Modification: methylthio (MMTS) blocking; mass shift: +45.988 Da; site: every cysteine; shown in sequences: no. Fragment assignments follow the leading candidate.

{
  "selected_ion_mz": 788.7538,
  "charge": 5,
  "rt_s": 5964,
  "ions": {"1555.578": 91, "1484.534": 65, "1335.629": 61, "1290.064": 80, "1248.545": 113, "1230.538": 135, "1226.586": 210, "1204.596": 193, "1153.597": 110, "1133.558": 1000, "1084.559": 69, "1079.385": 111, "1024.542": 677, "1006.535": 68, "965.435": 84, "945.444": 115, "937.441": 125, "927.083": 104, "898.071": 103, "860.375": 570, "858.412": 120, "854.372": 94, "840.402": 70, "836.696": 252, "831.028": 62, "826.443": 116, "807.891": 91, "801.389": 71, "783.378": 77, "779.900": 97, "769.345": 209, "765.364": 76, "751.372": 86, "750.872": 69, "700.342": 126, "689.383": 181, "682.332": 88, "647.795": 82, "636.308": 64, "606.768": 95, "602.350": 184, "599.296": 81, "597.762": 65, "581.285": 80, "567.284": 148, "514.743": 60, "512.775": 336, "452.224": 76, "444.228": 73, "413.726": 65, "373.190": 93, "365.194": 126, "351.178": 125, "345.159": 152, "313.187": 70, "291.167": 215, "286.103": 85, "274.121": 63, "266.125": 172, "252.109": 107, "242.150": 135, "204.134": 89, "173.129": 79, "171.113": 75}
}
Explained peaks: 204.134 = y2 +GK, 291.167 = y3 +S, 602.350 = y6 +PTI, 689.383 = y7 +S, 826.443 = y8 +H, 413.726 = y8^2, 1024.542 = y10 +PT, 512.775 = y10^2, 750.872 = y14^2, 807.891 = y16^2 +GG, 769.345 = y22^3, 836.696 = y24^3 +SD, 1290.064 = y25^2 +A, 860.375 = y25^3, 898.071 = y26^3 +L, 927.083 = y27^3 +S, 266.125 = b3 +GAH, 365.194 = b4 +V, 452.224 = b5 +S, 599.296 = b6 +F, 700.342 = b7 +T, 801.389 = b8 +T, 858.412 = b9 +G, 945.444 = b10 +S, 1248.545 = b13 +TDS, 1006.535 = y10-18, 581.285 = b6-18, 682.332 = b7-18, 783.378 = b8-18, 840.402 = b9-18, 514.743 = b11-18^2, 1230.538 = b13-18, 751.372 = y14^2+i
Ranking:
1. GAHVSFTTGSTDSLASDSRPCSDGGPSYEPTHSPTISGK 0.99
Molecular formula: C163H251N47O63S2
Precursor mass error: +0.1 ppm
Explained intensity: 56%
Measured neutral mass: 3938.733 Da
Stretches of unproven order: G1-H3, T11-D12, S16-D17, S18-D23, P26-E29, P30-T31, P34-I36, G38-K39
Probable co-eluting peptide: VAAMAPVTAEGFQER (2+, m/z 788.89): 171.113 = b2, 242.150 = b3, 373.190 = b4, 444.228 = b5, 636.308 = y5, 937.441 = y8, 1133.558 = y10, 1204.596 = y11, 1335.629 = y12

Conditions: Organism of origin: Mus musculus. The study asks how Fgf/Erk signalling inhibition in mouse trophoblast stem cells turns the repressor Erf into a partner of the NCoR1/2 co-repressor complex to drive differentiation. Flag-tagged Erf or Tbl1x was pulled down from nuclear extracts of PD0325901-treated cells and interactors were identified by mass spectrometry. These two runs are Tbl1x-3xFlag pull-downs after PD treatment. Enzyme used for proteolysis: trypsin. The method of fragmentation was HCD.